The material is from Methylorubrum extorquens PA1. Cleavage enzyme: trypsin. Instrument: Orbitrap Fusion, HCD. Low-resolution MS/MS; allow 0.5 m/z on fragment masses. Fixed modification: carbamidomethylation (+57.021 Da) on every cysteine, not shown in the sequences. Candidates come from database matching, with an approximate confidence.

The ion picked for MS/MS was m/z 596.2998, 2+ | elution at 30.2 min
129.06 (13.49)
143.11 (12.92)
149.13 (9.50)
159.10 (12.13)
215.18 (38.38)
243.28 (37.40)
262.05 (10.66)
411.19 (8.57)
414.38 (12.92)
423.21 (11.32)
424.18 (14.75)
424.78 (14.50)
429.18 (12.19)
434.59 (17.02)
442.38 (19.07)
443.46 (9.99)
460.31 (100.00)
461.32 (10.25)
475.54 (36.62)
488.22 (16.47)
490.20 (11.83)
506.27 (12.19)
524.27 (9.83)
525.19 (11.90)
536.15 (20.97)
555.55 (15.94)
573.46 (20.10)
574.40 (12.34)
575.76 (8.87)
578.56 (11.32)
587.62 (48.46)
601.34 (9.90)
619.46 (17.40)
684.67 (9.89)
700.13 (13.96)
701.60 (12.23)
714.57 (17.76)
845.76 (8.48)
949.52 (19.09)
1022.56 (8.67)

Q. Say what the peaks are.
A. 262.05 [y2], 460.31 [y4], 573.46 [y5], 701.60 [y6], 424.78 [y7++], 949.52 [y8], 475.54 [y8++], 243.28 [b2], 619.46 [b5], 442.38 [y4-H2O], 601.34 [b5-H2O], 714.57 [b6-H2O], 215.18 [a2], 587.62 [prec-H2O++], 461.32 [y4 iso1]

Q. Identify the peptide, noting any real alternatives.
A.
#1 IETM[+15.9949]QIPTDK 0.99

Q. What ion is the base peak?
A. m/z 460.31 is identified as y4, representing the last 4 residues (PTDK), charge 1+.

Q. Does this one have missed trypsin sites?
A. No.